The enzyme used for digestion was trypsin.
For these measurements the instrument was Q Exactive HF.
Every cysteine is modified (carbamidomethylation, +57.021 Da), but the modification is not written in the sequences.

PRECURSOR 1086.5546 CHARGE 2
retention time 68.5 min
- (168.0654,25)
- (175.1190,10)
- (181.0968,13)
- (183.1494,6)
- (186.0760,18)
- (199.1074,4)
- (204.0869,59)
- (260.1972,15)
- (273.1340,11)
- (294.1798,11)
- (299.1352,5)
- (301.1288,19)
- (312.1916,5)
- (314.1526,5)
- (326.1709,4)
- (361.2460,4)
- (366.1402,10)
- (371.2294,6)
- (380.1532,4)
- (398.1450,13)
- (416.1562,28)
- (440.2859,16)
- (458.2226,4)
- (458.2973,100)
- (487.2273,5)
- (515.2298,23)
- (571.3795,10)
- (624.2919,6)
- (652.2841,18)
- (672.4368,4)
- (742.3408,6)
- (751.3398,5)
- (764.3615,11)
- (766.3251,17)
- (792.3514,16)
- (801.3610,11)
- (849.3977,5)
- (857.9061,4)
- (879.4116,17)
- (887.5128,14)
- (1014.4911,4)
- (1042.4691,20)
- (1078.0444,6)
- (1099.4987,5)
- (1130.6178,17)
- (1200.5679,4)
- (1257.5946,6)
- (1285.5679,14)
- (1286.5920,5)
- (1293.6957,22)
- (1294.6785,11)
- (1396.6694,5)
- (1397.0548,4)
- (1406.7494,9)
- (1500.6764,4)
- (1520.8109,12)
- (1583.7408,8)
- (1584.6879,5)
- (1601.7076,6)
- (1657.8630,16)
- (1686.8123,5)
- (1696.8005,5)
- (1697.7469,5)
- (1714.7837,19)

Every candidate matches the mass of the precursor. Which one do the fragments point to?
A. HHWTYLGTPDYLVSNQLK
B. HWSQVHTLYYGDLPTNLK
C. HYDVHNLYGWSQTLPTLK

C, which is HYDVHNLYGWSQTLPTLK.

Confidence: 0.90
Peak labels:
- 181.10: internal-PT-H2O
- 199.11: internal-PT
- 260.20: y(2)+
- 273.13: a(2)+
- 294.18: internal-TLP-H2O
- 301.13: b(2)+
- 312.19: internal-TLP
- 361.25: y(3)+
- 398.15: b(3)-H2O+
- 416.16: b(3)+
- 440.29: y(4)-H2O+
- 458.30: y(4)+
- 487.23: a(4)+
- 515.23: b(4)+
- 571.38: y(5)+
- 624.29: a(5)+
- 652.28: b(5)+
- 672.44: y(6)+
- 766.33: b(6)+
- 792.35: b(13)-H2O++
- 801.36: b(13)++
- 849.40: b(14)-NH3++
- 857.91: b(14)++
- 879.41: b(7)+
- 887.51: y(8)+
- 1042.47: b(8)+
- 1078.04: precursor-NH3++
- 1099.50: b(9)+
- 1130.62: y(10)+
- 1285.57: b(10)+
- 1293.70: y(11)+
- 1406.75: y(12)+
- 1500.68: b(12)+
- 1520.81: y(13)+
- 1584.69: b(13)-NH3+
- 1601.71: b(13)+
- 1657.86: y(14)+
- 1686.81: a(14)+
- 1696.80: b(14)-H2O+
- 1697.75: b(14)-NH3+
- 1714.78: b(14)+